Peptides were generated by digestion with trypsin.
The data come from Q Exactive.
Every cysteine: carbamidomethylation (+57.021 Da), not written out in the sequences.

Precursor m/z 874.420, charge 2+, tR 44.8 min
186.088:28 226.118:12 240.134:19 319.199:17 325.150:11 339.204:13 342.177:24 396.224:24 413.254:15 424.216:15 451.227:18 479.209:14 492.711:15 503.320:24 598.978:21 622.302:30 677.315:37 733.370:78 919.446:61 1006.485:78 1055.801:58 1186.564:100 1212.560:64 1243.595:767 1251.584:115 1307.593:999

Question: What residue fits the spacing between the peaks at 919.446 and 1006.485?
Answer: The residue matching the gap of 87.039 is serine (S), residue mass 87.032.

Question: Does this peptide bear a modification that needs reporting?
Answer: Yes. Modification(s): oxidation on M8.

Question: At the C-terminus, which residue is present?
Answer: Lysine, K.

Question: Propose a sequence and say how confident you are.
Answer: GQVGVGPM[Oxidation]SWDDALATK [very strong]

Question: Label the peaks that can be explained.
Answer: 186.088 (b(2)) | 319.199 (y(3)) | 325.150 (b(4)-NH3) | 342.177 (b(4)) | 424.216 (b(5)-NH3) | 451.227 (y(8)-H2O^2) | 503.320 (y(5)) | 733.370 (y(7)) | 919.446 (y(8)) | 1006.485 (y(9)) | 1243.595 (y(12)-CH4SO) | 1307.593 (y(12))